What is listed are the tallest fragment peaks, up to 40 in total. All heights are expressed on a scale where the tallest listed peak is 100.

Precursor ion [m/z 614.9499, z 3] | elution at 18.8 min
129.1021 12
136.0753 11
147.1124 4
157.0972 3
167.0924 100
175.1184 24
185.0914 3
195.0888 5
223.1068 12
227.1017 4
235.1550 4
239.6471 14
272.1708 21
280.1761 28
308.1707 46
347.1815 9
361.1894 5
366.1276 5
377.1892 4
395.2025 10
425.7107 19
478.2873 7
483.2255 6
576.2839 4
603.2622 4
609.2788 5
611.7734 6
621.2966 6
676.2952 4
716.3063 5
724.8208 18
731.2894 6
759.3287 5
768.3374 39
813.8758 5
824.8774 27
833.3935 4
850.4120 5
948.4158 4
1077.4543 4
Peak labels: {"175.1184": "y1", "478.2873": "y3", "239.6471": "y3²⁺", "361.1894": "y5²⁺", "850.4120": "y6", "425.7107": "y6²⁺", "483.2255": "y7²⁺", "611.7734": "y9²⁺", "676.2952": "y10²⁺", "724.8208": "y11²⁺", "768.3374": "y12²⁺", "824.8774": "y13²⁺", "308.1707": "b2", "395.2025": "b3", "621.2966": "b5", "576.2839": "y4-NH3", "833.3935": "y6-NH3", "948.4158": "y7-NH3", "1077.4543": "y8-NH3", "603.2622": "y9-NH3²⁺", "716.3063": "y11-NH3²⁺", "759.3287": "y12-H2O²⁺", "377.1892": "b3-H2O", "167.0924": "a1", "280.1761": "a2", "609.2788": "precursor-NH3³⁺", "157.0972": "internal SP-CO", "185.0914": "internal SP", "227.1017": "internal PE"}
Best match: H(+57.02)LSPEQEDEQDFRR
Certainty: tentative
Other contenders: (+57.02)-HLSPEQEDEQDFRR (tentative)
The peaks do not settle the modification site.
Source protein: Uncharacterized protein (PHATRDRAFT_26635, B7FV45); Location: 224-237; Species: Phaeodactylum tricornutum

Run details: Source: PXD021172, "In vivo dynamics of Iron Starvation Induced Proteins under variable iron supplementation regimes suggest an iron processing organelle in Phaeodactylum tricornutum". Species of origin: Phaeodactylum tricornutum. The sample: material: cells. Digestion of the proteins employed trypsin. Data acquired on Q Exactive Plus.